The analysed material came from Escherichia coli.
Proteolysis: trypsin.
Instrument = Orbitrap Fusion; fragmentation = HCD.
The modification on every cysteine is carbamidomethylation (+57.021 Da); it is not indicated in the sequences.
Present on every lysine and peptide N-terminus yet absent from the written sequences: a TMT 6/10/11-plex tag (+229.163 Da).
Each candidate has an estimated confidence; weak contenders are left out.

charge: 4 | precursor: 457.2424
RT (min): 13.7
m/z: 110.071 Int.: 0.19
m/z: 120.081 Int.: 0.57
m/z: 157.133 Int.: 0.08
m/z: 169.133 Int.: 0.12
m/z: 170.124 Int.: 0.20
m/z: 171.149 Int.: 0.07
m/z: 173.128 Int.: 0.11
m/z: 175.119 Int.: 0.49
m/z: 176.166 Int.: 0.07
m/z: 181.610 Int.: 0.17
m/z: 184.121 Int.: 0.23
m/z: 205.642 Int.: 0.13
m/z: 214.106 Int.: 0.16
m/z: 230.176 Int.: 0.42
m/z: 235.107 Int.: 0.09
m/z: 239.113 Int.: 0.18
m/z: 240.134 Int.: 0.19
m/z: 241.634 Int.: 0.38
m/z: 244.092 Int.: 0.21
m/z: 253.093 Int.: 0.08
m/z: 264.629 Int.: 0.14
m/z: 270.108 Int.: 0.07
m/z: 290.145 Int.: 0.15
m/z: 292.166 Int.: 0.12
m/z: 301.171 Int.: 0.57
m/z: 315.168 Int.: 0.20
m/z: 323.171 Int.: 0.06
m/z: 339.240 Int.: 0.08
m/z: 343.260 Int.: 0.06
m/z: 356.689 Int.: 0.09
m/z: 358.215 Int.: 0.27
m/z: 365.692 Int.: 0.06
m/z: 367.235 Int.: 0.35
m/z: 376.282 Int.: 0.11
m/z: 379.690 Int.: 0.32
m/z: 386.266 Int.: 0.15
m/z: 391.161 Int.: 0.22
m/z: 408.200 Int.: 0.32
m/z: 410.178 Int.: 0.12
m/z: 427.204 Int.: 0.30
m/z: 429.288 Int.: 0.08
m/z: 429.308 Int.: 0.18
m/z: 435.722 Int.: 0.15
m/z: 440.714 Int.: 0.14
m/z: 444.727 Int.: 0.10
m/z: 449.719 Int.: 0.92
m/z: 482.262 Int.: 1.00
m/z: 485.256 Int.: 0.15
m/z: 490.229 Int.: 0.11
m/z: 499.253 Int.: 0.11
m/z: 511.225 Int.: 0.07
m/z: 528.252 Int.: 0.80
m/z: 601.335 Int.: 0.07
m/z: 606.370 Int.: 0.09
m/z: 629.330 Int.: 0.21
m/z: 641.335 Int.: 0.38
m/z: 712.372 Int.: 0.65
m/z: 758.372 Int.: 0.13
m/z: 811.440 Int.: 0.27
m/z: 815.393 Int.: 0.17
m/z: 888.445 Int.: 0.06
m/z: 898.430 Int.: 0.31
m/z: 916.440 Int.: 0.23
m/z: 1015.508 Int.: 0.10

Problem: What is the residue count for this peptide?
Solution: 14 residues long.

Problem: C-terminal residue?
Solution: R, that is, arginine.

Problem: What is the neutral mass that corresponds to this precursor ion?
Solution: The neutral mass is 1824.940 Da, from (m/z − 1.00728) × 4.

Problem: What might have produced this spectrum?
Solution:
- HDFEGTVVAITHDR (confident)

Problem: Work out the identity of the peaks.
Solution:
110.071	immonium H
120.081	immonium F
175.119	y(1)+
184.121	b(1)++
214.106	y(3)++
239.113	int. TH
241.634	b(2)++
253.093	int. HD
264.629	y(4)++
290.145	y(2)+
315.168	b(3)++
339.240	a(1)+
356.689	y(6)++
367.235	b(1)+
379.690	b(4)++
408.200	b(5)++
410.178	y(3)-NH3+
427.204	y(3)+
449.719	b(6)-H2O++
482.262	b(2)+
499.253	b(7)-H2O++
511.225	y(4)-NH3+
528.252	y(4)+
601.335	a(3)+
629.330	b(3)+
641.335	y(5)+
712.372	y(6)+
758.372	b(4)+
811.440	y(7)+
815.393	b(5)+
888.445	a(6)+
898.430	b(6)-H2O+
916.440	b(6)+
1015.508	b(7)+